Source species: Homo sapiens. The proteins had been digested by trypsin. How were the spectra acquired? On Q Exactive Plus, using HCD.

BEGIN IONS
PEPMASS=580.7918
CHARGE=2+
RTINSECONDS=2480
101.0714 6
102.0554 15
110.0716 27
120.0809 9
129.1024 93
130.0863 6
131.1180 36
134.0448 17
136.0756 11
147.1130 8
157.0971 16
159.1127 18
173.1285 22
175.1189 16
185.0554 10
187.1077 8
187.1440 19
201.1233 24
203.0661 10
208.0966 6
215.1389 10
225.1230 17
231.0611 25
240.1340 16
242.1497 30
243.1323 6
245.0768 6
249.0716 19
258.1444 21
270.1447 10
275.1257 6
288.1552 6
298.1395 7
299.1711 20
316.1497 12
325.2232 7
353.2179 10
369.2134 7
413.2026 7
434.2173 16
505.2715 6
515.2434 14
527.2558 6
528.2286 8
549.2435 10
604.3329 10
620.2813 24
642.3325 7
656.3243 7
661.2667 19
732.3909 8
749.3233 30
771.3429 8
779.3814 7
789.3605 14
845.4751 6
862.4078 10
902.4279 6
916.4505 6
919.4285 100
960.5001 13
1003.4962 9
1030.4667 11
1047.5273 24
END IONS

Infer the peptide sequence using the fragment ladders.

Precursor (2+) at m/z 580.7918: neutral mass 1159.569 Da.

y ions in order from the C-terminus, measured from water plus a proton (19.018):
y1 175.1189: +156.1011 = R
y3 434.2173: +259.0984 = a gap (could be C(+57.02) + V, or M + Q, in either order)
y4 549.2435: +115.0262 = D
y5 620.2813: +71.0378 = A
y6 749.3233: +129.0420 = E
y7 862.4078: +113.0845 = L/I
y8 919.4285: +57.0207 = G
Going from the last y ion to the whole peptide (MH+): 241.15 = a gap (could be L/I + Q, in either order)

b-ion ladder, read starting at the N-terminus, from a single proton (1.007):
b2 242.1497: +241.1424 = a gap (could be L/I + Q, in either order)
b3 299.1711: +57.0214 = G

From these steps alone: [241.1424]GLEAD[259.0984]R. I and L are not distinguished.

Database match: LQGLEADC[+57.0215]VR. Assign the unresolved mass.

241.1424: LQ, 241.143 by calculation
259.0984: C[+57.0215]V, 259.099 by calculation
Peptide mass: 1159.566 Da (calculated).

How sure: firm, 99%
Matched peaks:
| m/z | ion |
|---|---|
| 101.0714 | Q immonium |
| 102.0554 | E immonium |
| 175.1189 | y1 |
| 225.1230 | b2-NH3 |
| 242.1497 | b2 |
| 299.1711 | b3 |
| 434.2173 | y3 |
| 515.2434 | y9-H2O++ |
| 549.2435 | y4 |
| 620.2813 | y5 |
| 749.3233 | y6 |
| 862.4078 | y7 |
| 919.4285 | y8 |
| 1030.4667 | y9-NH3 |